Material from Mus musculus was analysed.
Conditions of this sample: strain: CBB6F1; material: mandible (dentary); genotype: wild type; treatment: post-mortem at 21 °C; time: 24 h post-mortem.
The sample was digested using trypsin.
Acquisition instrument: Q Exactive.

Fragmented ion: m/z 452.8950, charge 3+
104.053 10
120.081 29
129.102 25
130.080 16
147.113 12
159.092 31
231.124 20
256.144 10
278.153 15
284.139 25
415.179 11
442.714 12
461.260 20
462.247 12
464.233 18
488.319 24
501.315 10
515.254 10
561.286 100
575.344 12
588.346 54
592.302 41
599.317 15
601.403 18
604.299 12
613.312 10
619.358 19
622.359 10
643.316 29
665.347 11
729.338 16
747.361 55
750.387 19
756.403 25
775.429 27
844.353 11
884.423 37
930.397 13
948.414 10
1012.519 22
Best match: MNVKHWPWMK
ID confidence: 99%
Modifications: none; Calculated mass: 1355.6631 Da; Mass error: +0.0 ppm; Matched intensity: 48%; Cleavage: one end was not made by the enzyme; Residues the ladder does not order: M1-V3
Matched peaks: {"immonium M": 104.053, "y1-H2O": 129.102, "y1": 147.113, "immonium W": 159.092, "int(WP-CO)": 256.144, "y2": 278.153, "int(WP)": 284.139, "int(PWM)": 415.179, "y6++": 442.714, "y3": 464.233, "y4": 561.286, "b5-H2O": 592.302, "y5": 747.361, "y6": 884.423, "y7": 1012.519}